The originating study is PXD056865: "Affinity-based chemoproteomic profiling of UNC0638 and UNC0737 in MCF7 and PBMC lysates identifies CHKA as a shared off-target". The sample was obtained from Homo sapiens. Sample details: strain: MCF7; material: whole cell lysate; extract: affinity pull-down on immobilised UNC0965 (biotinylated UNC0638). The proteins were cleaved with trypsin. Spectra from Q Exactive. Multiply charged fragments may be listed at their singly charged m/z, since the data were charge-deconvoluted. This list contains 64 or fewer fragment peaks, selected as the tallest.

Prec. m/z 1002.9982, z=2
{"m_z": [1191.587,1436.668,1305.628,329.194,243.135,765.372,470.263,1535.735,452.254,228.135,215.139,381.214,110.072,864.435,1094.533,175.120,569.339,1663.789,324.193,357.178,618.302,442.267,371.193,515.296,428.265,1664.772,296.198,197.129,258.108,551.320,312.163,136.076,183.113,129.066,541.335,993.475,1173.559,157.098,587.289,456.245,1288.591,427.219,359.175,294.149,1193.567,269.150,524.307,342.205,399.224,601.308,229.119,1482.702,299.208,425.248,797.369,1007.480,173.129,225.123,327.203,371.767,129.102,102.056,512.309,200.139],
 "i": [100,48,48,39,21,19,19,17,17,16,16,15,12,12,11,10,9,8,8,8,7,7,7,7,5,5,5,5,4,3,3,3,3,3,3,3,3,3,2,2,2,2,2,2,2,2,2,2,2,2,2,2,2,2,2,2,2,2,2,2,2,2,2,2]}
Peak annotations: [(175.120, "y1 +R"), (329.194, "y3 +PG"), (428.265, "y4 +V"), (515.296, "y5 +S"), (618.302, "y6 +C"), (765.372, "y7 +F"), (864.435, "y8 +V"), (993.475, "y9 +E"), (1094.533, "y10 +T"), (1191.587, "y11 +P"), (1305.628, "y12 +N"), (1436.668, "y13 +M"), (1535.735, "y14 +V"), (1663.789, "y16 +GA"), (243.135, "b2 +EL"), (342.205, "b3 +V"), (399.224, "b4 +G"), (470.263, "b5 +A"), (569.339, "b6 +V"), (312.163, "y3-NH3"), (1173.559, "y11-H2O"), (587.289, "y11-H2O^2"), (1288.591, "y12-NH3"), (225.123, "b2-H2O"), (324.193, "b3-H2O"), (381.214, "b4-H2O"), (452.254, "b5-H2O"), (551.320, "b6-H2O"), (102.056, "a1"), (215.139, "a2"), (442.267, "a5"), (541.335, "a6"), (129.066, "internal GA"), (129.102, "internal VG-CO"), (157.098, "internal VG"), (197.129, "internal VP"), (228.135, "internal VGA"), (229.119, "internal EV"), (327.203, "internal VGAV"), (359.175, "internal GAVM"), (427.219, "internal PTEV")]
Leading candidate: ELVGAVMNPTEVFCSVPGR
Confidence: 99%
Formula: C87H141N23O27S2
Calculated mass: 2003.9809 Da
Explained intensity: 87%
Bonds covered: 16 of 18
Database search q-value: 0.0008
Protein match: Transcription factor AP-2 gamma (TFAP2C, Q92754)
Protein's organism: Homo sapiens
Neutral mass: 2003.982 Da